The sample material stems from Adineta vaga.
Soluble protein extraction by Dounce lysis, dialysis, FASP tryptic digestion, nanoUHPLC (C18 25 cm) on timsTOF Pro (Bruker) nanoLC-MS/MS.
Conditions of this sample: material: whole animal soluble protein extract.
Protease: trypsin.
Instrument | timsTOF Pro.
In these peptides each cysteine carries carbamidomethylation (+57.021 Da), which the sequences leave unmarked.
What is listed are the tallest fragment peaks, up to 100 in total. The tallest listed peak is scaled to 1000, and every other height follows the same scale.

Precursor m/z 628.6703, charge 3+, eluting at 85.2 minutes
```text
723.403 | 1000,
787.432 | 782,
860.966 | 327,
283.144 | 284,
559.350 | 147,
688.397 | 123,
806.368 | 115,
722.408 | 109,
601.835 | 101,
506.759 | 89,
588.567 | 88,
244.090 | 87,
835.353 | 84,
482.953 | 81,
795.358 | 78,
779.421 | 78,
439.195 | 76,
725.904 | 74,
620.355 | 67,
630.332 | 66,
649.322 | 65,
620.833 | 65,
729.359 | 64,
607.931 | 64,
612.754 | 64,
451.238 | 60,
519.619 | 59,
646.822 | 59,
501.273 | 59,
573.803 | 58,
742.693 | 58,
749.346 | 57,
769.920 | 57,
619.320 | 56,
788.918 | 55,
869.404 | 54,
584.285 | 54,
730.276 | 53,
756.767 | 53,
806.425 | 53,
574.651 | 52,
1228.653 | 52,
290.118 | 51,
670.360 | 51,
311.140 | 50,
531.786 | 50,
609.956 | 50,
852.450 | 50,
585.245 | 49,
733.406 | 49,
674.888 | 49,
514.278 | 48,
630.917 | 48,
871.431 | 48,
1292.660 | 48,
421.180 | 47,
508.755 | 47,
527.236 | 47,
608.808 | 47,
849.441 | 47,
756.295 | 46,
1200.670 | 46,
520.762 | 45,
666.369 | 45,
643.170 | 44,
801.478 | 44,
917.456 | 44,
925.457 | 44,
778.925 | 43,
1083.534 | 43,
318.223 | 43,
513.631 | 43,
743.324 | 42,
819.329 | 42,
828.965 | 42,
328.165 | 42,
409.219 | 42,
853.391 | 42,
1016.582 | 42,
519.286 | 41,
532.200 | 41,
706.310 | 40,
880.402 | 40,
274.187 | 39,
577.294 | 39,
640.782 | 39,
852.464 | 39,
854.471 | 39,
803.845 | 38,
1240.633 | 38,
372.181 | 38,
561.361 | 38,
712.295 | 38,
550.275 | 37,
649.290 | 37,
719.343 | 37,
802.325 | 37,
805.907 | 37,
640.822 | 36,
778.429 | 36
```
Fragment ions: 723.403 y12^2; 787.432 y13^2; 860.966 y14^2; 283.144 a2; 559.350 y5; 688.397 y6; 779.421 y13-NH3^2 isotope; 439.195 b3; 649.322 b5; 311.140 b2; 852.450 y14-NH3^2; 674.888 y11^2; 421.180 b3-H2O; 666.369 y11-NH3^2; 801.478 y7; 778.925 y13-NH3^2; 1083.534 b8; 372.181 internal-LEE; 719.343 b11-NH3^2; 778.429 y13-H2O^2
Putative peptide: YFQPLRDYLEELVAK
Estimated confidence: almost certain
Other contenders: none in contention
PTMs: none
Molecular formula: C89H134N20O25
Calculated monoisotopic mass: 1882.9829 Da
Precursor mass error: +3.3 ppm
Explained intensity: 44%
Bond coverage: 8 of 14
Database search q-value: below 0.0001
Observed mass: 1882.989 Da
Order not shown by the fragments: R6-Y8, E11-K15